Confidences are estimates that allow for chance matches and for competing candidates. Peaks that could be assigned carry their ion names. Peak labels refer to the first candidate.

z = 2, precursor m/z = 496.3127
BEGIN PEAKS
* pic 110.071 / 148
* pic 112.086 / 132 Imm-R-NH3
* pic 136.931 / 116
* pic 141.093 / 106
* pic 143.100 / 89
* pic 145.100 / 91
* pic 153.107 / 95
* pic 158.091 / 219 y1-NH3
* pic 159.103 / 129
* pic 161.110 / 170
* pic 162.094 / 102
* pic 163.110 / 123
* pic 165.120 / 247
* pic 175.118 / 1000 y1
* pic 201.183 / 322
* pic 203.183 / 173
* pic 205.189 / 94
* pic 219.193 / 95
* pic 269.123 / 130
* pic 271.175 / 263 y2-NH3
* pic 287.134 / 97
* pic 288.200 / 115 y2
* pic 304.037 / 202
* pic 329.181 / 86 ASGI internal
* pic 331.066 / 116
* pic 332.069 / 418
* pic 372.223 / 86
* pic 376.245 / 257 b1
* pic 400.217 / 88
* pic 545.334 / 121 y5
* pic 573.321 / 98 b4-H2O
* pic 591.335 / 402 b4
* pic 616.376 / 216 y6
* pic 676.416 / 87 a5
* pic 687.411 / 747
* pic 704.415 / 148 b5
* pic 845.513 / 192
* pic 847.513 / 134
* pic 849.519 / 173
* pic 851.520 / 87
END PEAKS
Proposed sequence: [iTRAQ8plex]-AASGIIR
Confidence: 99%
Modifications: an iTRAQ 8-plex tag on the N-terminus
Formula: C36[13C]7H78N13[15N]O12
Calculated mass: 990.6129 Da
Precursor error: -2.1 ppm
Cleavages seen: 5 of 6
Measured neutral mass: 990.611 Da

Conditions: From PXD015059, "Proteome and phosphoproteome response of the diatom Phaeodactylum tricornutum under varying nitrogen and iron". The sample comes from Phaeodactylum tricornutum. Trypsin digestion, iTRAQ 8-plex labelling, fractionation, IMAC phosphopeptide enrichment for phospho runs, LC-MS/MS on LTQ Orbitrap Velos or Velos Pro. Recorded for this sample: material: cells; fraction: fraction 2. Measured on LTQ Orbitrap Velos.